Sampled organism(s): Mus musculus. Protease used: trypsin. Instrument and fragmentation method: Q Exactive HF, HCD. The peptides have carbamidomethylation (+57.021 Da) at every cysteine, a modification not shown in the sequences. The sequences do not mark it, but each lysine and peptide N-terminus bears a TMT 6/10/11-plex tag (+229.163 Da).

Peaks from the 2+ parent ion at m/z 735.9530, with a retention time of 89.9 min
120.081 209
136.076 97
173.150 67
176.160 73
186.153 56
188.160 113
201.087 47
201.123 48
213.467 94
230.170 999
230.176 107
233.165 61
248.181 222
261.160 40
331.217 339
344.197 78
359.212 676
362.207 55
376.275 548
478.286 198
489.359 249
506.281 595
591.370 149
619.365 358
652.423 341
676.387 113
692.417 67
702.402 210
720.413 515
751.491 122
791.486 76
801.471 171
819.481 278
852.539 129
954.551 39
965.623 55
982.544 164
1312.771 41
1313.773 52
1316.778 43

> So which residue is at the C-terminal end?
Residue: lysine (K).

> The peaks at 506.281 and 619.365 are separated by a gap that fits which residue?
The gap equals 113.084 and corresponds to leucine or isoleucine (L/I), which has a residue mass of 113.084.

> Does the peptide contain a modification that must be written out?
No modifications to list.

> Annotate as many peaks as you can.
y(1)+ at 376.275 | y(2)+ at 489.359 | y(3)+ at 652.423 | y(4)+ at 751.491 | y(5)+ at 852.539 | y(6)+ at 965.623 | b(1)+ at 359.212 | b(2)+ at 506.281 | b(3)+ at 619.365 | b(4)+ at 720.413 | b(5)+ at 819.481 | b(6)+ at 982.544 | b(4)-H2O+ at 702.402 | b(5)-H2O+ at 801.471 | a(1)+ at 331.217 | a(2)+ at 478.286 | a(3)+ at 591.370 | a(4)+ at 692.417 | a(5)+ at 791.486 | a(6)+ at 954.551 | int TV at 201.123 | int FL-CO at 233.165 | int FL at 261.160 | int FLT-H2O at 344.197 | int FLT at 362.207 | immonium F at 120.081 | immonium Y at 136.076 | whole tag at 230.170

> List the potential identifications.
EFLTVYIK (almost certain)

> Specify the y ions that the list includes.
y1, y2, y3, y4, y5 and y6.

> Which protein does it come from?
Exocyst complex component 4 (Exoc4, O35382), residues 527 to 534.

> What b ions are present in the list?
b1, b2, b3, b4, b5 and b6.